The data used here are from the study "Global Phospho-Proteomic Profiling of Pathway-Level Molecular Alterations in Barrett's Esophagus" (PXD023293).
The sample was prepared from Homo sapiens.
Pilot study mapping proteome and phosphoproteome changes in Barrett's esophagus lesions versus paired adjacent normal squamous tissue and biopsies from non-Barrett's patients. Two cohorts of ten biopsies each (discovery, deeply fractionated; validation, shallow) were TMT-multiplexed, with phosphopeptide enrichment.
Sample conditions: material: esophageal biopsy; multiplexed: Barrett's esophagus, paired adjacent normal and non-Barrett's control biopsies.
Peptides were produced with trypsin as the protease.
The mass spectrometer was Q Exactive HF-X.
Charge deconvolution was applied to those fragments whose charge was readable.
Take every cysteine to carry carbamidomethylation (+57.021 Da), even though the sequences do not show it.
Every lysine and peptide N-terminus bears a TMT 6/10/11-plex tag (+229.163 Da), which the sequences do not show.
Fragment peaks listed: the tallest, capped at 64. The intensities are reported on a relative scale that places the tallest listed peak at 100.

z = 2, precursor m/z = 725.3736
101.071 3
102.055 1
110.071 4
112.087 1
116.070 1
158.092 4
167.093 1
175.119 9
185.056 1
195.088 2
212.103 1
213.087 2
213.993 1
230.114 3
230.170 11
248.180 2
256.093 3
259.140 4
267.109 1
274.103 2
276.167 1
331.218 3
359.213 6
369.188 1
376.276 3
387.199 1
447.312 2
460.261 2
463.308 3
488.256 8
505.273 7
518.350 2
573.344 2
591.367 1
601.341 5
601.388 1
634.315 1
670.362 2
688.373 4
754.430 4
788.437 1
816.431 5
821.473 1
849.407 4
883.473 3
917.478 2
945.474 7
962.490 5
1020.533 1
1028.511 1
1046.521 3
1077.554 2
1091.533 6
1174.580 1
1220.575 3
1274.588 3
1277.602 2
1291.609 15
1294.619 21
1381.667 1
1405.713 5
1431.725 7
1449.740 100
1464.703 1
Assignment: EELSQETQTR - 99%
Formula: C56[13C]4H101N16[15N]O24
Bond coverage: 9 of 9
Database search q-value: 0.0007
Source protein: Envoplakin (EVPL, Q92817)
Position in protein: 1669-1678
Species: Homo sapiens
Annotation: 1449.740 [prec]; 230.170 [whole tag]; 175.119 [y1]; 488.256 [b2]; 945.474 [b6]; 505.273 [y4]; 359.213 [b1]; 1091.533 [y9]; 962.490 [y8]; 601.341 [b3]; 816.431 [b5]; 688.373 [b4]; 849.407 [y7]; 259.140 [y2-NH3]; 158.092 [y1-NH3]; 331.218 [a1]; 1046.521 [b7]; 101.071 [Imm-Q]; 460.261 [a2]; 670.362 [b4-H2O]; 917.478 [a6]; 573.344 [a3]; 276.167 [y2]; 788.437 [a5]; 112.087 [Imm-R-NH3]; 1174.580 [b8]; 102.055 [Imm-E]; 1028.511 [b7-H2O]; 634.315 [y5]; 387.199 [y3-NH3]